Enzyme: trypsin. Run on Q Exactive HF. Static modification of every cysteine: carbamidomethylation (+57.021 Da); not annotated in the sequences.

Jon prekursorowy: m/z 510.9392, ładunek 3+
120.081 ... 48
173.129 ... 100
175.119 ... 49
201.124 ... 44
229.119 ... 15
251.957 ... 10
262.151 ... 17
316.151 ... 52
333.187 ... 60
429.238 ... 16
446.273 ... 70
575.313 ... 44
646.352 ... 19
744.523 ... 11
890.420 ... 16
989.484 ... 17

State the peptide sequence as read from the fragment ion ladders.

Charge 3+ and m/z 510.9392 put the neutral mass of the precursor at 1529.796 Da.

The y series is read from the C-terminus and starts from water plus a proton (19.018):
y1 175.119: +156.101 = R
y2 262.151: +87.032 = S
y3 333.187: +71.036 = A
y4 446.273: +113.086 = L/I
y5 575.313: +129.040 = E
y6 646.352: +71.039 = A
y8 890.420: +244.068 = possibly D + E (order not shown)
y9 989.484: +99.064 = V
From the end of the y ladder to the whole peptide (MH+): 541.32 = an open gap

Beginning at a proton (1.007), read the b ions from the N-terminus:
b2 201.124: +200.117 = possibly L/I + S, or T + V (order not shown)
b3 316.151: +115.027 = D
b4 429.238: +113.087 = L/I

Given the precursor mass, the b ion at 429.238 and the y ion at 989.484 break bonds that are 113.09 apart: L/I

Result: (200.117 Da)DLLV(244.068 Da)AELASR, incomplete where a mass is shown. Each L may be isoleucine.

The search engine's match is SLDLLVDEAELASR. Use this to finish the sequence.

200.117: SL, 200.116 by calculation
244.068: DE, 244.070 by calculation
Total: 1529.794 Da calculated, 1529.796 Da from the precursor.

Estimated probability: 0.99
What each peak is:
m/z 175.119: y1
m/z 262.151: y2
m/z 333.187: y3
m/z 446.273: y4
m/z 575.313: y5
m/z 646.352: y6
m/z 890.420: y8
m/z 989.484: y9
m/z 201.124: b2
m/z 316.151: b3
m/z 429.238: b4
m/z 173.129: a2
m/z 229.119: internal LD